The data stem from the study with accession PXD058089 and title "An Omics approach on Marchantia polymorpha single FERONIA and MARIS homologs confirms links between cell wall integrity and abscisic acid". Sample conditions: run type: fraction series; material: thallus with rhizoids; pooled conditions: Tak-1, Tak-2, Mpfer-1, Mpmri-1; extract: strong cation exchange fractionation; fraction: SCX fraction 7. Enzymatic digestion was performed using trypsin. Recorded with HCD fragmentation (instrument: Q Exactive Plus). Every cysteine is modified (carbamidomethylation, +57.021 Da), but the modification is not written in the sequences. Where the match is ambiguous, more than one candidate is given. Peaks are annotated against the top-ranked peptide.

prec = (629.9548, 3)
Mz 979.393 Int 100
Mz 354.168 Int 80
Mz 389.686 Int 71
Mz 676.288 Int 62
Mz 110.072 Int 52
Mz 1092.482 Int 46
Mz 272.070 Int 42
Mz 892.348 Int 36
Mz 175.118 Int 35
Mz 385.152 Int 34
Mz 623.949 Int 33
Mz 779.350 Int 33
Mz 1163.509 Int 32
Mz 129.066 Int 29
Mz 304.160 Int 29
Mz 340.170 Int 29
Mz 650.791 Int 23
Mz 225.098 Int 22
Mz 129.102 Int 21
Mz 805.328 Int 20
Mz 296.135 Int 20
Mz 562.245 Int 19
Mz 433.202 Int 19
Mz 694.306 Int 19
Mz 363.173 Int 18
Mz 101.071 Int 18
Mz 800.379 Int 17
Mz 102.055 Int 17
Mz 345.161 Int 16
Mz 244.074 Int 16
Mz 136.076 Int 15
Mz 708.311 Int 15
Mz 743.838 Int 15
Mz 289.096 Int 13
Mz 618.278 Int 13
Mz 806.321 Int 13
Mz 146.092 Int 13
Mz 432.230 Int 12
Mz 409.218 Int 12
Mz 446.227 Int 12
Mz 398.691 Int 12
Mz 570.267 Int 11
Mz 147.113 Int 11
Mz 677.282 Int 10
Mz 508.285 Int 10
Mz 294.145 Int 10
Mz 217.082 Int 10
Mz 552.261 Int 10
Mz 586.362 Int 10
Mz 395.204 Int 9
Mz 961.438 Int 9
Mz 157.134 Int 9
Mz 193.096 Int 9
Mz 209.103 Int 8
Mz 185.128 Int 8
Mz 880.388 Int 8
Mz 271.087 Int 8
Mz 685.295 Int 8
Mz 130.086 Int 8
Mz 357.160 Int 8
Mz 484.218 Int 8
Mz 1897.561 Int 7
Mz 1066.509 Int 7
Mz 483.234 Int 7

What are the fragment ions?
979.39 is y8, 354.17 is b6-H2O++, 389.69 is b7-H2O++, 676.29 is y5, 110.07 is imm(H), 1092.48 is y9, 272.07 is b2-NH3, 175.12 is y1, 385.15 is b3-NH3, 623.95 is p-H2O+++, 779.35 is b7-NH3, 1163.51 is y10, 304.16 is y2, 650.79 is y11++, 225.10 is int SH, 805.33 is y6, 296.14 is int SHA, 562.25 is y4, 433.20 is y3, 694.31 is y12++, 363.17 is b6++, 101.07 is a1, 800.38 is y14++, 102.06 is imm(E), 708.31 is b6-NH3, 743.84 is y13++, 289.10 is b2, 409.22 is int SHAL, 446.23 is b8-H2O++, 398.69 is b7++, 570.27 is b5-H2O, 217.08 is int SE, 395.20 is int VSHA, 157.13 is int AL-CO, 209.10 is int HA, 185.13 is int AL, 880.39 is y15++, 271.09 is b2-H2O, 685.30 is y12-H2O++, 484.22 is b4-NH3, 483.23 is b4-H2O

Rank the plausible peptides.
QCLVSHALSSENEEER - 99%

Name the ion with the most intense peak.
The peak at m/z 979.393 belongs to y8, i.e. the last 8 residues (SSENEEER), charge 1+.

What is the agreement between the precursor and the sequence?
The deviation from the calculated m/z of 629.9549 is -0.2 ppm.

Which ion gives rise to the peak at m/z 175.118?
The ion observed at m/z 175.118 is y1. It represents the last residue (R), charge 1+.

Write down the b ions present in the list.
b2, b6 and b7.